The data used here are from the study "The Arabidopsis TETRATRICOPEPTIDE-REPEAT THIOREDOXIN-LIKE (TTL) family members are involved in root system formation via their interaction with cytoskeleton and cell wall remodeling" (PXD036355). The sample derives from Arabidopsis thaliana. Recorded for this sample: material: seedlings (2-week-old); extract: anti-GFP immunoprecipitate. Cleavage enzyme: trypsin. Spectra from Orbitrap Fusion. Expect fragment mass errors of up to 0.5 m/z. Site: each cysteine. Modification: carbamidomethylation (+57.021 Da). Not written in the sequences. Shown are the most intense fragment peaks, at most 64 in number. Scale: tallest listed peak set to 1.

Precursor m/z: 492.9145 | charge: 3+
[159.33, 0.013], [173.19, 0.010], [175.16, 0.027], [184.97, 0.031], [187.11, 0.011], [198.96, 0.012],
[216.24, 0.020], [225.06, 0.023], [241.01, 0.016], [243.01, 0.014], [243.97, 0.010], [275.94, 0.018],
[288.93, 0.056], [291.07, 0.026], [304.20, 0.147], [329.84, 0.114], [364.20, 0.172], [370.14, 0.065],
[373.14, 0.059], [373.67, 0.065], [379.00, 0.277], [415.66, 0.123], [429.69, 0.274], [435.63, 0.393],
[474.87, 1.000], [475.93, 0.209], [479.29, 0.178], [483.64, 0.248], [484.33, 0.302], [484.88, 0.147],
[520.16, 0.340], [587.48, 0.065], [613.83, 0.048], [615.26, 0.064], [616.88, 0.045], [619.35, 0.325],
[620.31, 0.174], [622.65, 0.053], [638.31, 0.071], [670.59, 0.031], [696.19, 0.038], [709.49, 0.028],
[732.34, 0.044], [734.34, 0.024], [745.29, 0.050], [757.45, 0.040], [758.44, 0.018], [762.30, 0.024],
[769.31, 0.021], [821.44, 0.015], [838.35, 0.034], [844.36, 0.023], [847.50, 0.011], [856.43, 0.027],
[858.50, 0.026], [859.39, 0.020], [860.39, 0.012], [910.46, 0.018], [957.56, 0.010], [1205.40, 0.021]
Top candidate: RKSDEEIVSEER (confidence 99%)
Modified residues: none
Calculated mass: 1475.7216 Da
Mass error: +0.0 ppm
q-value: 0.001
Stretches of unproven order: R1-E6, S9-E10
Peak annotations: y1 = 175.16 | y2 = 304.20 | b6-H2O^2 = 364.20 | b6^2 = 373.14 | b7^2 = 429.69 | b8^2 = 479.29 | y4 = 520.16 | b10^2 = 587.48 | y5 = 619.35 | y5 isotope = 620.31 | y6 = 732.34 | b6 = 745.29 | y7-NH3 = 844.36 | b7 = 858.50 | b8 = 957.56